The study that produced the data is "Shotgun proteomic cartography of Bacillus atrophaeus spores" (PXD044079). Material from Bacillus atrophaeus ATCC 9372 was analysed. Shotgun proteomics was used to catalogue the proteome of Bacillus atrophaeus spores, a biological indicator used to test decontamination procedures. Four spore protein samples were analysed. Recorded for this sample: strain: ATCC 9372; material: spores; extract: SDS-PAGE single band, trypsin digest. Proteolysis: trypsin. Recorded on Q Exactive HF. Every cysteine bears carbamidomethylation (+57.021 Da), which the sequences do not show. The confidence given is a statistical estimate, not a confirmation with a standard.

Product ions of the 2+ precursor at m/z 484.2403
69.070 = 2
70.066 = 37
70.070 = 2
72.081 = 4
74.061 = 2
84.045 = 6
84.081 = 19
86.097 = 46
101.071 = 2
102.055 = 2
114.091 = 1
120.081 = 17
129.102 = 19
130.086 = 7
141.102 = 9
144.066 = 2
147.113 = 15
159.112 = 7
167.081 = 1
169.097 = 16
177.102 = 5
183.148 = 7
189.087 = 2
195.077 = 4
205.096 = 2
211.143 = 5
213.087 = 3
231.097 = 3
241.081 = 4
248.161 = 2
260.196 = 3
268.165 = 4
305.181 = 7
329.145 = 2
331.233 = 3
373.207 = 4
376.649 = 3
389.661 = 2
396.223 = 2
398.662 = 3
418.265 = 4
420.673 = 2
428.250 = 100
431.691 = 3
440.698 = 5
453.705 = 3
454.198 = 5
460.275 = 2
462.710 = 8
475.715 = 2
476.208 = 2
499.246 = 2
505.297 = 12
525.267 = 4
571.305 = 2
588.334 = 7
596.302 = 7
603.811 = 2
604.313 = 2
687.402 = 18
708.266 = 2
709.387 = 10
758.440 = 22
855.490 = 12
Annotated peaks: 147.113 = y1 +K | 248.161 = y2 +T | 305.181 = y3 +G | 418.265 = y4 +L | 505.297 = y5 +S | 709.387 = y7 +GF | 129.102 = y1-H2O | 130.086 = y1-NH3 | 241.081 = b2-H2O | 102.055 = a1 | 231.097 = a2 | 74.061 = imm(T) | 84.045 = imm(E-H2O) | 84.081 = imm(K-NH3) | 86.097 = imm(L/I) | 120.081 = imm(F)
Possible identities:
1) EEGFSLGTK: 99%
Modifications: none
Elemental formula: C42H66N10O16
Calculated mass: 966.4658 Da
Cleavages seen: 6 of 8
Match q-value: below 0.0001
Source protein: Stage V sporulation protein AD (BATR1942_09985, A0ABM5LYG5)
Location: 249-257
Protein's organism: Bacillus atrophaeus
Observed mass: 966.466 Da
Stretches of unproven order: G3-F4
Likely also present: IPAVQEAIK/2 at m/z 484.79, with 211.143 = b2 | 260.196 = y2 | 331.233 = y3 | 460.275 = y4 | 588.334 = y5 | 687.402 = y6 | 758.440 = y7 | 855.490 = y8